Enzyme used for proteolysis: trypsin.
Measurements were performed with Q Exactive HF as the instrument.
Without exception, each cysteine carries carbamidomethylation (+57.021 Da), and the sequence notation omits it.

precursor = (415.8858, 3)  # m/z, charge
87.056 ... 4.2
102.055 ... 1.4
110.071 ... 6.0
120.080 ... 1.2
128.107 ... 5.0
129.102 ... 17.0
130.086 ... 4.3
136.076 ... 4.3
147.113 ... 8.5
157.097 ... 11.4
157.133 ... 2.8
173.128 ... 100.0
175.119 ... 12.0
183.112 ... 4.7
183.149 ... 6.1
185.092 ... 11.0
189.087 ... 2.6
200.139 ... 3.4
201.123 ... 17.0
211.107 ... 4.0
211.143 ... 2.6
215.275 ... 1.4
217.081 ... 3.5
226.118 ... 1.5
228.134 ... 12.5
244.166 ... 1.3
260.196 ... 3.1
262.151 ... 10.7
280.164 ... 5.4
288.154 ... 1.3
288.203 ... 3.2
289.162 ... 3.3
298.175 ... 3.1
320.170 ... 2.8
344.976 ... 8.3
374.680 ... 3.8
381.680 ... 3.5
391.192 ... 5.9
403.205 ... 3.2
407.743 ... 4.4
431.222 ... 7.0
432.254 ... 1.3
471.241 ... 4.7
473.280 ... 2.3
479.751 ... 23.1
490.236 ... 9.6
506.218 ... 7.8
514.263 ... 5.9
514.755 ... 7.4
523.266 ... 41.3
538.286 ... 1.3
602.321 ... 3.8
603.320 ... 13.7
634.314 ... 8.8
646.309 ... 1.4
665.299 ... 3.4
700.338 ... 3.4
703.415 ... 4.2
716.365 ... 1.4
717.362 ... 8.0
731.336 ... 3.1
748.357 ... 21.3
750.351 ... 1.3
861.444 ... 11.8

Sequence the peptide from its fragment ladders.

The precursor sits at m/z 415.8858 with charge 3+, so the neutral mass is 1244.636 Da.

y fragments, read from the C-terminus, starting with one water and one proton (19.018):
y1 175.119: +156.101 = R
y2 262.151: +87.032 = S
y3 391.192: +129.041 = E
y4 506.218: +115.026 = D
y5 634.314: +128.096 = K
y6 748.357: +114.043 = N
y7 861.444: +113.087 = L/I
Beyond the last y ion, up to the whole peptide (MH+): 384.20 = an unassigned stretch

Reading from the N-terminal end, the b series starts at a proton (1.007):
b2 201.123: +200.116 = a mass that would fit L/I + S, or T + V
b3 288.154: +87.031 = S

From b 288.154, y 861.444 and the neutral mass: 97.05 = P

These steps get as far as <200.116>SPLNKDESR, leaving the gaps open. L stands for leucine or isoleucine, which have the same mass.

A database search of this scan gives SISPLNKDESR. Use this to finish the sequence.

200.116 Da is SI, whose residues add up to 200.116.
The whole peptide comes to 1244.636 Da, against 1244.636 measured.

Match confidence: 0.99
Peak assignments: imm(N) at 87.06 | imm(E) at 102.06 | internal SP-CO at 157.10 | a2 at 173.13 | y1 at 175.12 | b2-H2O at 183.11 | internal PL-CO at 183.15 | internal SP at 185.09 | internal ES-CO at 189.09 | b2 at 201.12 | internal PL at 211.14 | internal ES at 217.08 | y2 at 262.15 | internal ISP-H2O at 280.16 | b3 at 288.15 | internal ISP at 298.18 | y8+++ at 320.17 | y6++ at 374.68 | y3 at 391.19 | y7++ at 431.22 | y8-NH3++ at 471.24 | y8++ at 479.75 | y4 at 506.22 | y9-H2O++ at 514.26 | y9-NH3++ at 514.76 | y9++ at 523.27 | y5 at 634.31 | y6-NH3 at 731.34 | y6 at 748.36 | y7 at 861.44
Probable co-eluting peptide: LNLSNNR (2+), giving b2 at 228.13 | y2 at 289.16 | y3 at 403.21 | y4 at 490.24 | y5 at 603.32 | y6 at 717.36